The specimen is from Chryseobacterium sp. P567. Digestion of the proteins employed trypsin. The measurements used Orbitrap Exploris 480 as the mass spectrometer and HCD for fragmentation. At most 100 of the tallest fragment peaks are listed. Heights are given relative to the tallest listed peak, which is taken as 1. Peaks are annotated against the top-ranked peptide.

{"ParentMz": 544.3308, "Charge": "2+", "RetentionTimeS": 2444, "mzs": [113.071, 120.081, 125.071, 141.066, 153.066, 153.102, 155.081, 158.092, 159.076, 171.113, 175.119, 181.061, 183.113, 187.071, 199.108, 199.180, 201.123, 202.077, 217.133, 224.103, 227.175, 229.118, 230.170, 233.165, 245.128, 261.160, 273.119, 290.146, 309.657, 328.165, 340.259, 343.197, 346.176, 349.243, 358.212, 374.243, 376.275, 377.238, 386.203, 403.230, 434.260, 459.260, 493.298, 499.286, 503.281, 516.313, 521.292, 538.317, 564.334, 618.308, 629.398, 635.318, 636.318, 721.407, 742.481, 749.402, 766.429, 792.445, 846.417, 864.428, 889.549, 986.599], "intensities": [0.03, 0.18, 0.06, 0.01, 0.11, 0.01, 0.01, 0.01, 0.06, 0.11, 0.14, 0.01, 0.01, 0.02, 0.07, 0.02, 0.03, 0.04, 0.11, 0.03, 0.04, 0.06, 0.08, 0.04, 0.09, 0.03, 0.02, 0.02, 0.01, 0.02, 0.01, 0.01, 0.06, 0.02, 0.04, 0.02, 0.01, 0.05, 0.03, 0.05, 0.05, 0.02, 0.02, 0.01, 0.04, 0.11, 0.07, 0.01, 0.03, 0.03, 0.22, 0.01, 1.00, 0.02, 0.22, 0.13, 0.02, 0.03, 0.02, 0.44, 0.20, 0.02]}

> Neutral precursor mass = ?
1086.647 Da [(m/z − 1.00728) × 2].

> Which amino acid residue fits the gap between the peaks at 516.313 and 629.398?
Observed 113.085, residue mass 113.084, matched to leucine or isoleucine (L/I).

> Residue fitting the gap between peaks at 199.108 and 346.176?
gap=147.068; residue=phenylalanine (F); residue mass=147.068

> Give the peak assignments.
175.119 -> y1 +R, 290.146 -> y2 +D, 403.230 -> y3 +L, 516.313 -> y4 +I, 629.398 -> y5 +L, 742.481 -> y6 +L, 889.549 -> y7 +F, 986.599 -> y8 +P, 199.108 -> b2 +TP, 346.176 -> b3 +F, 459.260 -> b4 +L, 158.092 -> y1-NH3, 273.119 -> y2-NH3, 386.203 -> y3-NH3, 499.286 -> y4-NH3, 328.165 -> b3-H2O, 171.113 -> a2, 340.259 -> int(LLI), 358.212 -> int(PFL), 374.243 -> int(FLL), 120.081 -> immonium F

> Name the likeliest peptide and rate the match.
#1 TPFLLILDR | 99%

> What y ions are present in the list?
y1, y2, y3, y4, y5, y6, y7 and y8.